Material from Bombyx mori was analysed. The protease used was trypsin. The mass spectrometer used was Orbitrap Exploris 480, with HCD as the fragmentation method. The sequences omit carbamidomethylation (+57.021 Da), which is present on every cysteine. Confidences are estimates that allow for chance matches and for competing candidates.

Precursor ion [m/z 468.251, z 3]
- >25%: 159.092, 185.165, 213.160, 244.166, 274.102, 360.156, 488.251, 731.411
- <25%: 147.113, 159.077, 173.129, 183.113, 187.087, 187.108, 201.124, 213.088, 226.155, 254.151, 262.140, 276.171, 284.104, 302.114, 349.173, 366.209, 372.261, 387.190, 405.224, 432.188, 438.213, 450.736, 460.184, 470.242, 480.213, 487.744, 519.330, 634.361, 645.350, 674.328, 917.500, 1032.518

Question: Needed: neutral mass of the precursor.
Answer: 1401.731 Da; that is (m/z − 1.00728) times 3.

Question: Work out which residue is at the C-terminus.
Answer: The residue is lysine (K).

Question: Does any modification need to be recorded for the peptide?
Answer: No modification to report.

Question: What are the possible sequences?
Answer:
1. VLSADWPDFKPK | firm

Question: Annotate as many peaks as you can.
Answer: 147.113 = y1 | 244.166 = y2 | 372.261 = y3 | 519.330 = y4 | 634.361 = y5 | 731.411 = y6 | 366.209 = y6^2+ | 1032.518 = y8 | 213.160 = b2 | 226.155 = y2-H2O | 450.736 = y7-NH3^2+ | 185.165 = a2 | 159.077 = internal-SA | 173.129 = internal-LS-CO | 183.113 = internal-LS-H2O | 201.124 = internal-LS | 213.088 = internal-PD | 274.102 = internal-SAD | 276.171 = internal-FK | 302.114 = internal-DW | 360.156 = internal-PDF | 387.190 = internal-LSAD | 460.184 = internal-SADW | 488.251 = internal-PDFK | 159.092 = imm W

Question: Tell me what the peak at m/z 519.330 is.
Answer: mz=519.330; ion=y4; description=the last 4 residues (FKPK), charge 1+

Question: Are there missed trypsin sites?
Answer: No, none.

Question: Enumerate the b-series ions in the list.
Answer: b2.